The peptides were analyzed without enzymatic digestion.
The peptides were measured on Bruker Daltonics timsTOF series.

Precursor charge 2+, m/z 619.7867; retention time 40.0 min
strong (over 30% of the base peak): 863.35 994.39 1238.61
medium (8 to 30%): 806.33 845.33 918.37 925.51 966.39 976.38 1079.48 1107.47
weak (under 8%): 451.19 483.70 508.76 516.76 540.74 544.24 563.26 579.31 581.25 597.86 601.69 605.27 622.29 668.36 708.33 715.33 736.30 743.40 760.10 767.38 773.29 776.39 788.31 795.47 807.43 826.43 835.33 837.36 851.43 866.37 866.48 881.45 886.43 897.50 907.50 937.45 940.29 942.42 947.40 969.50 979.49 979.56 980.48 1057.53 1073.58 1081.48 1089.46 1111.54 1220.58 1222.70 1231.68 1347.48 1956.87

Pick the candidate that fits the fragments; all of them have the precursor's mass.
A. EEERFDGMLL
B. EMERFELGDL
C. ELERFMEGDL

Which one? A, EEERFDGMLL. Count the b and y ions that match: 7 for A, 1 for B and 1 for C.

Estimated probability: 99%
Matched peaks: b4 544.24, b6-H2O 788.31, b6 806.33, b7-H2O 845.33, y7 851.43, b7 863.35, a8 966.39, b8-H2O 976.38, y8 980.48, b8 994.39, a9 1079.48, b9-H2O 1089.46, b9 1107.47
Likely interfering peptide: EEIIRGQVFF [z=2] - b7 826.43, y7 866.48, b8 925.51, y8 979.56